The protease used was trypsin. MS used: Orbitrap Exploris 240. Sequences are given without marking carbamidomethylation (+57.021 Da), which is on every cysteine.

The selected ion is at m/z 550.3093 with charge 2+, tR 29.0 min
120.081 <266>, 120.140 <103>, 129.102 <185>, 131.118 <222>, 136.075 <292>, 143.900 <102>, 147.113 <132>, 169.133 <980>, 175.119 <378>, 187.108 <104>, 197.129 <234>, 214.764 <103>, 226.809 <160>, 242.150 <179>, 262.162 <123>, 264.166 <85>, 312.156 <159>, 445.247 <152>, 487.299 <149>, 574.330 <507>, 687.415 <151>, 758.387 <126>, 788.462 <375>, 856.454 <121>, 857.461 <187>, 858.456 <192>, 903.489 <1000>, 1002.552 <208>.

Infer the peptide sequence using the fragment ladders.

The uncharged mass of the precursor at m/z 550.3093 (2+) is 1098.604 Da.

y series from the C-terminal end, starting value H2O + H+ (19.018):
y1 175.119: +156.101 = R
y? 487.299: +312.180 = an unresolved gap
y? 574.330: +87.031 = S
y? 687.415: +113.085 = L/I
y? 788.462: +101.047 = T
y? 903.489: +115.027 = D
y? 1002.552: +99.063 = V
Beyond the last y ion, up to the whole peptide (MH+): 97.06 = P

Series: b; read from: N-terminus; start: a proton (1.007):
b2 197.129: +196.122 = tentatively P + V, order unknown
b3 312.156: +115.027 = D

Sequence with mass gaps: PVDTLS<312.180>R. L stands for leucine or isoleucine, which have the same mass.

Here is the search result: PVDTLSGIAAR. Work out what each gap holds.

312.180 = GIAA (calculated 312.180)
Its calculated mass is 1098.603 Da, and the precursor gives 1098.604.

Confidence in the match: 99%
Interpreted peaks: a2 (169.133); y1 (175.119); b2 (197.129); internal GIA (242.150); b3 (312.156); y5 (487.299); y6 (574.330); y7 (687.415); y8 (788.462); y9 (903.489); y10 (1002.552)